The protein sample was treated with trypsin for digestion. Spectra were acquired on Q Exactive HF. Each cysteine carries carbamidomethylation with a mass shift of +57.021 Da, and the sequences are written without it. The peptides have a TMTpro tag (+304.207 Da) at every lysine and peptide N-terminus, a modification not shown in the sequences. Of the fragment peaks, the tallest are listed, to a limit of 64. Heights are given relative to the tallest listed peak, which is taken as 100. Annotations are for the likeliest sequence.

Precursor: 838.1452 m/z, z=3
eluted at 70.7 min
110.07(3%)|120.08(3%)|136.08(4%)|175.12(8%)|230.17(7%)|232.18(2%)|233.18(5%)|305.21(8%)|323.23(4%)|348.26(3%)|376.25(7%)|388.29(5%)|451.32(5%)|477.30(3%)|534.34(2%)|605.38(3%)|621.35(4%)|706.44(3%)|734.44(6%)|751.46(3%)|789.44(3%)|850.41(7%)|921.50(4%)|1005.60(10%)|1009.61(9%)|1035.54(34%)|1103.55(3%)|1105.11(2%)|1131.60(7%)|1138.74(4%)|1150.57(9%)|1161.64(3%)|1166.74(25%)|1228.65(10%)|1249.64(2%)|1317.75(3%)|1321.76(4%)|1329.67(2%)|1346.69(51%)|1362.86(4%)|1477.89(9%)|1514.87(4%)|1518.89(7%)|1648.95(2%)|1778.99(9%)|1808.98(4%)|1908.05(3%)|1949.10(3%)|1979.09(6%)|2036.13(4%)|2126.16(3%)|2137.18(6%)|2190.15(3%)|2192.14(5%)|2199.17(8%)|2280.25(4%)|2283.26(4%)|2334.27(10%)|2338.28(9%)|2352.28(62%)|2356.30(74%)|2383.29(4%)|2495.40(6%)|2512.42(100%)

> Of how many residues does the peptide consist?
18 residues.

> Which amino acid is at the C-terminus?
R, arginine.

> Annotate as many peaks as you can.
175.12: y(1) +R, 534.34: y(4) +FVL, 605.38: y(5) +A, 921.50: y(8) +GCV, 1035.54: y(9) +N, 1150.57: y(10) +D, 1249.64: y(11) +V, 1346.69: y(12) +P, 1778.99: y(13) +K, 1949.10: y(15) +GL, 2036.13: y(16) +S, 2137.18: y(17) +T, 376.25: b(1) +A, 477.30: b(2) +T, 621.35: b(4) +SG, 734.44: b(5) +L, 1166.74: b(6) +K, 1362.86: b(8) +PV, 1477.89: b(9) +D, 1648.95: b(11) +NG, 1808.98: b(12) +C, 1908.05: b(13) +V, 1979.09: b(14) +A, 2126.16: b(15) +F, 1329.67: y(12)-NH3, 348.26: a(1), 706.44: a(5), 1138.74: a(6), 2512.42: precursor, 120.08: imm. F, 305.21: intact tag

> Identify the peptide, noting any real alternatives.
1. ATSGLKPVDNGCVAFVLR - almost certain